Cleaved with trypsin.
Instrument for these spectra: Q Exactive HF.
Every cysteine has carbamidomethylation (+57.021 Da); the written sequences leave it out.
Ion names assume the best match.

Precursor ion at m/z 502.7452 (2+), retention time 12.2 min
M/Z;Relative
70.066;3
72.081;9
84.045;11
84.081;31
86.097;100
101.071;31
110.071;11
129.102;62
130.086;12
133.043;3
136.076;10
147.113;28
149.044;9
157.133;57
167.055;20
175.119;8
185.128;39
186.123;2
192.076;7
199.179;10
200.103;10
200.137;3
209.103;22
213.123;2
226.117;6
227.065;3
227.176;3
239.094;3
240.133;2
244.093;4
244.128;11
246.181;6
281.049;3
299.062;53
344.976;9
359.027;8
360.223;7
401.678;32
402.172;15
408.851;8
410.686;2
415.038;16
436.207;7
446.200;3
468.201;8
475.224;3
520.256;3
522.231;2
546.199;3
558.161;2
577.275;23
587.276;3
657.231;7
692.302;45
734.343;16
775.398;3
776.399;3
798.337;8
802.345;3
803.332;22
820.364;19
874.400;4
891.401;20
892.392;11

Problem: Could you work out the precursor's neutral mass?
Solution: Mass (neutral) 1003.476 Da, computed as (m/z − 1.00728) × 2.

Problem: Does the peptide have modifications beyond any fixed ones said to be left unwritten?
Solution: None to report.

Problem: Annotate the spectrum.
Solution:
mz,ion
72.08,imm V
84.05,imm Q-17
84.08,imm K-17
86.10,imm L/I
101.07,imm Q
129.10,y(1)-18
130.09,y(1)-17
133.04,imm C(cam)
147.11,y(1)
157.13,a(2)
185.13,b(2)
200.10,internal AQ
244.09,internal QD
246.18,y(2)
360.22,y(3)
401.68,y(7)-18^2+
402.17,y(7)-17^2+
410.69,y(7)^2+
446.20,y(8)^2+
468.20,b(5)-17
520.26,y(4)
577.28,y(5)
692.30,y(6)
802.35,y(7)-18
803.33,y(7)-17
820.36,y(7)
891.40,y(8)

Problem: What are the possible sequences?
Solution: {"LAQDGCNVK": "99%"}

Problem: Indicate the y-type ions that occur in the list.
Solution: y1, y2, y3, y4, y5, y6, y7 and y8.

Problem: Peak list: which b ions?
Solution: b2.

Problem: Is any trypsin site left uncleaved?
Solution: Count: 0.